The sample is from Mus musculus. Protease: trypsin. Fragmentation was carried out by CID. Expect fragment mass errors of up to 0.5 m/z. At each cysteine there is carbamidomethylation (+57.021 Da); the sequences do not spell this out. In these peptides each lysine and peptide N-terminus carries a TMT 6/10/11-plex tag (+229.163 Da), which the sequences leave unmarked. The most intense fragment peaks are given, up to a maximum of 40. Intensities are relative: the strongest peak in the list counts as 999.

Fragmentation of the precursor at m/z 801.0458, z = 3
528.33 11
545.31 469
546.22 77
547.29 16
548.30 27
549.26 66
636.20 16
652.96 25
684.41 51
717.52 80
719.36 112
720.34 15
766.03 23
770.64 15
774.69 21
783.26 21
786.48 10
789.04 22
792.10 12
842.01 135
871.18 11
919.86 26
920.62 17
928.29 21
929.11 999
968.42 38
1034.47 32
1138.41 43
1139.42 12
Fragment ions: 929.11 [b14²⁺] | 545.31 [y4] | 842.01 [y14²⁺] | 719.36 [b4] | 717.52 [b10²⁺] | 546.22 [y4 13C] | 549.26 [y9²⁺] | 684.41 [y12²⁺] | 968.42 [y8] | 1034.47 [b6] | 652.96 [b9²⁺] | 766.03 [b11²⁺] | 720.34 [b4 13C]
Candidates, best first: {"TICDWEGGREPPNDPCLR": 0.90}
Monoisotopic mass: 2400.1154 Da
Matched intensity: 88%
Protein match: Cytoplasmic FMR1-interacting protein 2 (Cyfip2, Q5SQX6)
Observed mass: 2400.116 Da
Order not shown by the fragments: T1-D4, W5-E6, G7-R9, P12-D14, P15-R18